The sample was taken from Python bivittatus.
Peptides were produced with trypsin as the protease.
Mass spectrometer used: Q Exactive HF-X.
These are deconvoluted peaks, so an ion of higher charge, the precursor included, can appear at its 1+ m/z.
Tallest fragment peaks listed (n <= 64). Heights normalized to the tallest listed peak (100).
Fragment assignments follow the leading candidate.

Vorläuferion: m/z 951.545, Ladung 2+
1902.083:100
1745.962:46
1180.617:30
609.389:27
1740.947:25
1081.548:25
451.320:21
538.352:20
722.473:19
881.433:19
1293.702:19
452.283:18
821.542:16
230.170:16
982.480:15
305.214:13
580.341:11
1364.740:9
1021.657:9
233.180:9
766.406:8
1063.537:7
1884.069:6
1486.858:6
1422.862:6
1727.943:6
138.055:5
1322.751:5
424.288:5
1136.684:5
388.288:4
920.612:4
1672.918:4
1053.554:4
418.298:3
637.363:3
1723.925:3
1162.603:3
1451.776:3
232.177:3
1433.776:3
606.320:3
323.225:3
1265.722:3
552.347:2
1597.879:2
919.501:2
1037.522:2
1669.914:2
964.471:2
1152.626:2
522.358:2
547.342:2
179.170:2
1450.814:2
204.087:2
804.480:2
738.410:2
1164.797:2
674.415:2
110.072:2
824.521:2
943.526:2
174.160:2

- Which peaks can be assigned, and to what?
  y1+ +K[+304.2071] 451.320
y2+ +S 538.352
y3+ +A 609.389
y4+ +I 722.473
y5+ +V 821.542
y6+ +V 920.612
y7+ +T 1021.657
y8+ +D 1136.684
y9+ +E 1265.722
y10+ +G 1322.751
y11+ +Q 1450.814
b1+ +[+304.2071]-F 452.283
b2+ +Q 580.341
b3+ +G 637.363
b4+ +E 766.406
b5+ +D 881.433
b6+ +T 982.480
b7+ +V 1081.548
b8+ +V 1180.617
b9+ +I 1293.702
b10+ +A 1364.740
b11+ +S 1451.776
b6-H2O+ 964.471
b7-H2O+ 1063.537
b8-H2O+ 1162.603
a1+ 424.288
a2+ 552.347
a4+ 738.410
a7+ 1053.554
a8+ 1152.626
p+ 1902.083
cleaved tag 305.214

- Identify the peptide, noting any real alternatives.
  [+304.2071]-FQGEDTVVIASK[+304.2071]
How sure: high, 99%
Alternative assignments: n/a